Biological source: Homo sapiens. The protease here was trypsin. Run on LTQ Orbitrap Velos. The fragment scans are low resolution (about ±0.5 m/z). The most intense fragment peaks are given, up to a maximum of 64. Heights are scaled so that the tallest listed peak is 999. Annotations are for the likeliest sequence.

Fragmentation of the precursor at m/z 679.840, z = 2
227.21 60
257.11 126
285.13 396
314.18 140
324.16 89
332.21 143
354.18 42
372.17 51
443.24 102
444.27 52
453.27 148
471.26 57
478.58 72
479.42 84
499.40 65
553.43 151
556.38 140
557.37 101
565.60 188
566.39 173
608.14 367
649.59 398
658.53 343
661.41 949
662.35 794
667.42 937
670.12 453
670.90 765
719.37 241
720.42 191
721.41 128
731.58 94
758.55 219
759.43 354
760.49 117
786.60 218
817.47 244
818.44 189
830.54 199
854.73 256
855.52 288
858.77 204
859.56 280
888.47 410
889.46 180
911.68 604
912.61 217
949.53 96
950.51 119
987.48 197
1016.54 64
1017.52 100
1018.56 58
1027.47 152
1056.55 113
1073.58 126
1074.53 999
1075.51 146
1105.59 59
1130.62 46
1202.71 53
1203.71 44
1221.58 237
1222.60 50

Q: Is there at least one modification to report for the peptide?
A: Affirmative: a heavy SILAC label on R11.

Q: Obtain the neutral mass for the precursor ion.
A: A neutral mass of 1357.665 Da follows from (m/z − 1.00728) × 2.

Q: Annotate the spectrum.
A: 332.21 y2+ +FR[+10.0083], 759.43 y6+, 888.47 y7+ +E, 987.48 y8+ +V, 1074.53 y9+ +S, 1221.58 y10+ +F, 285.13 b2+ +HF, 372.17 b3+ +S, 471.26 b4+ +V, 1027.47 b9+, 314.18 y2-H2O+, 556.38 y4-H2O+, 1056.55 y9-H2O+, 354.18 b3-H2O+, 453.27 b4-H2O+, 257.11 a2+, 443.24 a4+ or y3-H2O+, 670.90 prec-H2O++, 760.49 y6+ M+1, 889.46 y7+ M+1, 1075.51 y9+ M+1, 1222.60 y10+ M+1

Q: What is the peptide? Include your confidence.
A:
  HFSVEGQLEFR[+10.0083] 99%

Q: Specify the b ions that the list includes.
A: b2, b3, b4 and b9.

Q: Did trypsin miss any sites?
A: No, none.

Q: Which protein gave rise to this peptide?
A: Heat shock protein HSP 90-alpha A2 (HSP90AA2P, Q14568), residues 327 to 337; the same sequence is also encoded elsewhere (other genes: 4).